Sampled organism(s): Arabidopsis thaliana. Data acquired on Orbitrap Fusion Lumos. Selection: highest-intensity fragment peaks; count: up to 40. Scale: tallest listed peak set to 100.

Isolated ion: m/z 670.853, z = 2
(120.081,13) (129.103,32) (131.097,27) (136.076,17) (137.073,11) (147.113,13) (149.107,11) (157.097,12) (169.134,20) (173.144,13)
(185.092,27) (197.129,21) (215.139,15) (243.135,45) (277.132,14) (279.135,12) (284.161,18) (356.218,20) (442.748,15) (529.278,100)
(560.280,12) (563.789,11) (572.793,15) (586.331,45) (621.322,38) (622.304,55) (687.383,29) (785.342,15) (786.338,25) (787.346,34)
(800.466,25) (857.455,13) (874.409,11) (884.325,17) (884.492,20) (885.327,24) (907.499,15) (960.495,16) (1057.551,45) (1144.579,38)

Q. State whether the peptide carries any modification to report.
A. Yes. To be listed: carbamidomethylation on C5.

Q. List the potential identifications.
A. VPSPC[Carbamidomethyl]LTPIGSGR, almost certain, 99%

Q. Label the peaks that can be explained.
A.
- 157.097: PS-CO internal
- 169.134: a2
- 185.092: PS internal
- 197.129: b2
- 215.139: LT internal
- 284.161: b3
- 529.278: y10++
- 563.789: y11-H2O++
- 572.793: y11++
- 586.331: y6
- 621.322: y12++
- 687.383: y7
- 800.466: y8
- 960.495: y9
- 1057.551: y10
- 1144.579: y11

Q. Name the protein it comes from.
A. Pumilio homolog 1 (APUM1, Q9ZW07), residues 270 to 282 (not unique: other genes encoding it, 2).